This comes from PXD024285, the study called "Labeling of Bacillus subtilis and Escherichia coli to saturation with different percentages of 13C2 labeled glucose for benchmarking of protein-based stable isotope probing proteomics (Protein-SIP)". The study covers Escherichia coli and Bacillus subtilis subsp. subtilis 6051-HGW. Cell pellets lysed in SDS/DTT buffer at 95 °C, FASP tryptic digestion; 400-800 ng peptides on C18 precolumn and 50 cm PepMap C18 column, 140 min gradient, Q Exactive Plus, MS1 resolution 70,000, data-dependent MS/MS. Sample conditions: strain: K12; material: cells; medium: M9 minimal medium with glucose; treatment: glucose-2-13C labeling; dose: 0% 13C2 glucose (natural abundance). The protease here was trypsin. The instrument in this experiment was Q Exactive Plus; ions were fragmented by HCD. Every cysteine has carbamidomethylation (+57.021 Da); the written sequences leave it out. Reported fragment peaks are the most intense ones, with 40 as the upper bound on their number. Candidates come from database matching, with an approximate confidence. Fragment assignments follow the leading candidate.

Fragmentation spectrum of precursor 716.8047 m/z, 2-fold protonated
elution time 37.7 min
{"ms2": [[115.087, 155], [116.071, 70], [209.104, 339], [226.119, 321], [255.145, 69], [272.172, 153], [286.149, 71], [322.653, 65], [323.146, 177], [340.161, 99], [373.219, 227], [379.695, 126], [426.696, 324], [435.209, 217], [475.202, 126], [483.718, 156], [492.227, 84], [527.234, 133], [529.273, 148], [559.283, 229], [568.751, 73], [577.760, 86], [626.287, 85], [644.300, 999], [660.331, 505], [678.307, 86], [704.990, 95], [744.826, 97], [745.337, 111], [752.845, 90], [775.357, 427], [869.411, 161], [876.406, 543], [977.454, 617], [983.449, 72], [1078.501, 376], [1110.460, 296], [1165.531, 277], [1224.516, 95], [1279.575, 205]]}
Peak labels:
m/z 678.307: y6
m/z 1110.460: y10
m/z 1224.516: y11
m/z 209.104: b2
m/z 323.146: b3
m/z 475.202: y4-H2O
Peptide call: AHNPYGDGQACSR
Match confidence: fairly high
Mass error: -0.1 ppm; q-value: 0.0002; Source protein: UDP-N-acetylglucosamine 2-epimerase (wecB, Q8XAR8); Protein's organism: Escherichia coli; Neutral mass: 1431.595 Da; Residues whose order the peaks leave open: A1-H2, P4-D7, G8-R13
Looks chimeric with: REKDDPQNSTTTDTGETPR (3+, m/z 716.66): y2 272.172, b2 286.149, y3 373.219, b4 529.273, y5 559.283, b5 644.300, y6 660.331, y7 775.357, b7 869.411, y8 876.406, y9 977.454, b8 983.449, y10 1078.501, y11 1165.531, y12 1279.575